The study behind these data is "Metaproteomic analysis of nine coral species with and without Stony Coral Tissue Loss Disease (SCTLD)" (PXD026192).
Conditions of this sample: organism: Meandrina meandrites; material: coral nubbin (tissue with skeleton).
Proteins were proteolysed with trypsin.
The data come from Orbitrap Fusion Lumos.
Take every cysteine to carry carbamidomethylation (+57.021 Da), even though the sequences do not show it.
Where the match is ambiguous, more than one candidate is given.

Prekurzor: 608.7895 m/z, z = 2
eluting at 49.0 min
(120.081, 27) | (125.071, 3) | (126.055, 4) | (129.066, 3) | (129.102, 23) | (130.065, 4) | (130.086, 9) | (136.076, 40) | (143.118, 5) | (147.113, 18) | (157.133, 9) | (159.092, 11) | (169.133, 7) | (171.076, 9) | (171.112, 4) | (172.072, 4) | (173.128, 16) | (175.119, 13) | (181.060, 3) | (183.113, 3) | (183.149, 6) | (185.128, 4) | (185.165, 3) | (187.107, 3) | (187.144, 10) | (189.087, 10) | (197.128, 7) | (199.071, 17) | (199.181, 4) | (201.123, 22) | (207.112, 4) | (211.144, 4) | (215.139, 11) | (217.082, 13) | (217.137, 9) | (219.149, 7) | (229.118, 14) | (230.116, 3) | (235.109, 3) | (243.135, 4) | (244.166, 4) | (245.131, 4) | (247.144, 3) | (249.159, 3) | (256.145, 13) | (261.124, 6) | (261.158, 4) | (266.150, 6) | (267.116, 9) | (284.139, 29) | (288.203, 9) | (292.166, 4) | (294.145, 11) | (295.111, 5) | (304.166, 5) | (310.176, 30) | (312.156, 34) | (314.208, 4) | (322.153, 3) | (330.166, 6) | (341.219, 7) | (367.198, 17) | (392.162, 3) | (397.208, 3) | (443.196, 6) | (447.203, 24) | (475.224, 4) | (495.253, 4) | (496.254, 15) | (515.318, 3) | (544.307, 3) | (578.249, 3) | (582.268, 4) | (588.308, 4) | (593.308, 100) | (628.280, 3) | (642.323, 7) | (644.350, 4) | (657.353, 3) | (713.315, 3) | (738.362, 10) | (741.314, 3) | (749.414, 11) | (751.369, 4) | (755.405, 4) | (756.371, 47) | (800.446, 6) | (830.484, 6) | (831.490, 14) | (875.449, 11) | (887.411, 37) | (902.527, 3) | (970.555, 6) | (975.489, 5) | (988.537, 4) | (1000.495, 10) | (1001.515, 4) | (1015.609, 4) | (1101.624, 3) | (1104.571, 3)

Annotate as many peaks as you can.
147.113 → y1
310.176 → y2
496.254 → y3
593.308 → y4
756.371 → y5
887.411 → y6
1000.495 → y7
217.082 → b2
330.166 → b3
129.102 → y1-H2O
130.086 → y1-NH3
292.166 → y2-H2O
199.071 → b2-H2O
312.156 → b3-H2O
443.196 → b4-H2O
189.087 → a2
173.128 → internal-SI-CO
183.113 → internal-SI-H2O
201.123 → internal-SI
217.137 → internal-IM-CO
245.131 → internal-IM
256.145 → internal-PW-CO
261.124 → internal-YP
267.116 → internal-MY-CO
284.139 → internal-PW
295.111 → internal-MY
392.162 → internal-MYP
447.203 → internal-YPW
136.076 → Imm-Y
159.092 → Imm-W

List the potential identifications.
#1 ESIMYPWYK	99%

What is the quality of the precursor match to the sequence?
The error is +0.8 ppm relative to the theoretical m/z of 608.7890.

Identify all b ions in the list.
b2 and b3.

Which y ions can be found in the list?
y1, y2, y3, y4, y5, y6 and y7.

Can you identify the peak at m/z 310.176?
The peak at m/z 310.176 is y2: the last 2 residues (YK), charge 1+.